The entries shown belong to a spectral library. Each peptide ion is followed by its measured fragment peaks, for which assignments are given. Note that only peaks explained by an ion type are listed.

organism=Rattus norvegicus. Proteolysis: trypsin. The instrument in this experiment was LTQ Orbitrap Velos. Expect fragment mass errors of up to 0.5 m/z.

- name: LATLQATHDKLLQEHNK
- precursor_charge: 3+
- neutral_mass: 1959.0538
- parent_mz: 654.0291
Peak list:
441.4;6 y7 2+,540.5;8 b10 2+,563.0;19 y9 2+,592.8;78 y15 3+,597.1;17 b11 2+,616.3;52 y16 3+,699.5;10 b7,717.5;25 y12 2+ or b13 2+,
768.3;14 y6,781.5;61 y13 2+,838.3;48 y14 2+,850.5;20 b15 2+,888.6;100 y15 2+,907.6;17 b16 2+,924.1;17 y16 2+
//
Confidence: 0.99